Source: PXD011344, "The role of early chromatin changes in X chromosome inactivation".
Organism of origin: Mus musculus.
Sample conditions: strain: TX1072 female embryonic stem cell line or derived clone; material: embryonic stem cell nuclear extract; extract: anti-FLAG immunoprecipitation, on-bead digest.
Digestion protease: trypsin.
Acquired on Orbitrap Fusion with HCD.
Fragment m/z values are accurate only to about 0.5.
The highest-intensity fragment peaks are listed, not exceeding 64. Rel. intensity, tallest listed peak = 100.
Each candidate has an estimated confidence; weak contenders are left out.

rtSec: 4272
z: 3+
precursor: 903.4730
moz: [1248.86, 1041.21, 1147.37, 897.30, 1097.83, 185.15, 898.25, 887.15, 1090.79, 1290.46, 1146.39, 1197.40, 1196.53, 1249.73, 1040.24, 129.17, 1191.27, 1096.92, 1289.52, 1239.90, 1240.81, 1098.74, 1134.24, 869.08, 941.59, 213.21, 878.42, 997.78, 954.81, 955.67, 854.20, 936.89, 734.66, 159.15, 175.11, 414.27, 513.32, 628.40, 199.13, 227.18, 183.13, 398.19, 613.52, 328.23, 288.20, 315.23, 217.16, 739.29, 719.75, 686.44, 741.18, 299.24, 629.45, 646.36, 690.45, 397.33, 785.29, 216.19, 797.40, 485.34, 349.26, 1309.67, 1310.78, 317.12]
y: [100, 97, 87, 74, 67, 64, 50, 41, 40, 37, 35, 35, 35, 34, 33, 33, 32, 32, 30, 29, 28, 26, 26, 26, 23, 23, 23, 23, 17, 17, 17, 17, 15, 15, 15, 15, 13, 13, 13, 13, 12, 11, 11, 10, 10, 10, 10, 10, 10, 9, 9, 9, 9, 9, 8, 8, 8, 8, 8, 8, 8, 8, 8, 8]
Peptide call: VIDNSVSLSELELANKQYNELTTK - fairly confident
Chemical formula: C117H194N30O43 | Theoretical neutral mass: 2707.3916 Da | Cleavages seen: 8 of 23 | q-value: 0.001 | Order taken from the database: V1-I2, L8-L13, A14-L21, T22-K24
What each peak is:
| m/z | ion |
|---|---|
| 1248.86 | y22(2+) |
| 1041.21 | y18(2+) |
| 185.15 | a2 |
| 1090.79 | y19(2+) |
| 129.17 | y1-H2O |
| 1191.27 | y21(2+) |
| 1134.24 | y20(2+) |
| 213.21 | b2 |
| 997.78 | y17(2+) |
| 175.11 | y3(2+) |
| 414.27 | a4 |
| 628.40 | b6 |
| 328.23 | b3 |
| 349.26 | y3 |
| 1309.67 | y11 |
| 1310.78 | y11 13C |